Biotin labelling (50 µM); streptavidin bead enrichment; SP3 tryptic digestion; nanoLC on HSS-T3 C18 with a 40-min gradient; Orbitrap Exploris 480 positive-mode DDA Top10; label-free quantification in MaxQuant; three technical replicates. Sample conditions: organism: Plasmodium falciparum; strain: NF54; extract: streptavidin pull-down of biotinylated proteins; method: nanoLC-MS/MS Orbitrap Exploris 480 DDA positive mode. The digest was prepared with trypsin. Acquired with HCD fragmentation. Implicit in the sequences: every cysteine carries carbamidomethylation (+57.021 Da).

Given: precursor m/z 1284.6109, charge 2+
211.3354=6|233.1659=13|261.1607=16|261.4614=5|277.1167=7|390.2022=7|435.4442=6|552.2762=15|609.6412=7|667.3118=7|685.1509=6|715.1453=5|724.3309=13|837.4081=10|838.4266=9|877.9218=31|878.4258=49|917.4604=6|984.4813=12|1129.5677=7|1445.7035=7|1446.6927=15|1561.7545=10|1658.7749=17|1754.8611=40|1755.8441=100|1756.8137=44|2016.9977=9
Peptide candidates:
  LFEYGGFPPDANYLFLGDYVDR, probability 90%
Mass error: +2.5 ppm
Matched intensity: 46%
Bonds covered: 9 of 21
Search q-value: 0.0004
Measured neutral mass: 2567.207 Da
Explained peaks: [(233.1659, "a2"), (261.1607, "b2"), (390.2022, "b3"), (552.2762, "y4"), (667.3118, "b6"), (724.3309, "y6"), (837.4081, "y7"), (877.9218, "y15(2+)"), (878.4258, "y15(2+) 13C"), (984.4813, "y8"), (1445.7035, "y12"), (1754.8611, "y15")]